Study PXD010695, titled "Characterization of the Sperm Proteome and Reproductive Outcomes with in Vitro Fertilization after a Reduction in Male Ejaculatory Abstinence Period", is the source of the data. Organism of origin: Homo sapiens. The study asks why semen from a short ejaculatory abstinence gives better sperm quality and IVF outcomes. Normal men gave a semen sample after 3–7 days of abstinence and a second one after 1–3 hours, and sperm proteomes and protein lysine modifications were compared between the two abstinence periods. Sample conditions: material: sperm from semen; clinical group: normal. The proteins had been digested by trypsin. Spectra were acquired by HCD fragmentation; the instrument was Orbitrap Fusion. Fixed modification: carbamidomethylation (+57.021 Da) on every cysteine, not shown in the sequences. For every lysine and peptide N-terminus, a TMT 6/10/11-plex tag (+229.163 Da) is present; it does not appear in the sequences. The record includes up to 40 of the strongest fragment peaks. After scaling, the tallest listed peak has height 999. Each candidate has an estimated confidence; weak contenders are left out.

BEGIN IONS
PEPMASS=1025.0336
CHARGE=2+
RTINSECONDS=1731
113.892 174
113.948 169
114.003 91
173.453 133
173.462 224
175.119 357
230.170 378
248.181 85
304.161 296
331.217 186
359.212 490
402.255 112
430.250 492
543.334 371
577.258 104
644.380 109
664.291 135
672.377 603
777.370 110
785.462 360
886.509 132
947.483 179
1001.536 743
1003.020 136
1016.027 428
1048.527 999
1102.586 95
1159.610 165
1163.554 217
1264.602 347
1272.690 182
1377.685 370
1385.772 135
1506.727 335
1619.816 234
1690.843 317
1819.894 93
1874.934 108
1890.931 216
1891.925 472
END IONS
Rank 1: EALELTDTGLLSGSEER [99%]
Mods: only the fixed ones
Matched intensity: 84%
Backbone bonds with an ion: 14 of 16
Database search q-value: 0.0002
From protein: Cytoplasmic dynein 1 heavy chain 1 (DYNC1H1, Q14204)
Protein's organism: Homo sapiens
Measured neutral mass: 2048.053 Da
Order taken from the database: G13-E15
Peak labels: 175.119 y1; 230.170 cleaved tag; 304.161 y2; 331.217 a1; 359.212 b1; 402.255 a2; 430.250 b2; 543.334 b3; 577.258 y5; 644.380 a4; 664.291 y6; 672.377 b4; 777.370 y7; 785.462 b5; 886.509 b6; 947.483 y9; 1001.536 b7; 1016.027 prec-H2O++; 1048.527 y10; 1102.586 b8; 1159.610 b9; 1163.554 y11; 1264.602 y12; 1272.690 b10; 1377.685 y13; 1385.772 b11; 1506.727 y14; 1619.816 y15; 1690.843 y16; 1874.934 b16